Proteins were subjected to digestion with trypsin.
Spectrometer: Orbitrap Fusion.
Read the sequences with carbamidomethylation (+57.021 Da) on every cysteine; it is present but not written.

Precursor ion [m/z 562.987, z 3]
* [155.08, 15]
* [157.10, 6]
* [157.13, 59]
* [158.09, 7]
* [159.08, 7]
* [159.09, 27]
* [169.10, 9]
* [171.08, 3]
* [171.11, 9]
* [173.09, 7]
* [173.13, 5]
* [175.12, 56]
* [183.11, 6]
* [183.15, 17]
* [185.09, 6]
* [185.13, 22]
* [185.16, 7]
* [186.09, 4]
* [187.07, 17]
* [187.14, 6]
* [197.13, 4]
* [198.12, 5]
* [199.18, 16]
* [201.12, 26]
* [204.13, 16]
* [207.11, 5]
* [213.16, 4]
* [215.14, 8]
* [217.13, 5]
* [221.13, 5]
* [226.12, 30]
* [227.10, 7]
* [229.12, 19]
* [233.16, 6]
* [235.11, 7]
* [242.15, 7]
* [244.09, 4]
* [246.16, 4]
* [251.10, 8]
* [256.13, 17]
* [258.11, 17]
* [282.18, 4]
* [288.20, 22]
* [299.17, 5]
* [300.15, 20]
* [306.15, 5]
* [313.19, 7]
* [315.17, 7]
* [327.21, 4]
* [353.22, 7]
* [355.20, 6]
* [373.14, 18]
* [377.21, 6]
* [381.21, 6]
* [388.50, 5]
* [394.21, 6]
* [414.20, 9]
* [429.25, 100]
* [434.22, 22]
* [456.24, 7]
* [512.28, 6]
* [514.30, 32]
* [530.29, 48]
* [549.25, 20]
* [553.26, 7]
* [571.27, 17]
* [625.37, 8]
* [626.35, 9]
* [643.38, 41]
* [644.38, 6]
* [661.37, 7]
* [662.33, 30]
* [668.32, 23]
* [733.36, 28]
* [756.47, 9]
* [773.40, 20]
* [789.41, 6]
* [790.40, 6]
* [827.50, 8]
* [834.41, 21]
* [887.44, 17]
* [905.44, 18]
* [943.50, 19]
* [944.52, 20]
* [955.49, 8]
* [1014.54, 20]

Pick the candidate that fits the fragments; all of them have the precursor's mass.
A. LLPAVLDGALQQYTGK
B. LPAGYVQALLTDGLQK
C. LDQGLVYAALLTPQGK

Option C, LDQGLVYAALLTPQGK. b and y ions matched: 1 for A, 1 for B and 10 for C.

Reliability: very strong, 99%
Ions assigned: 201.12 a2, 204.13 y2, 229.12 b2, 299.17 internal-QGL, 313.19 y6-H2O++, 315.17 y3-NH3, 414.20 b4, 429.25 y4, 512.28 y5-H2O, 530.29 y5, 625.37 y6-H2O, 626.35 b6, 643.38 y6, 756.47 y7, 789.41 b7, 827.50 y8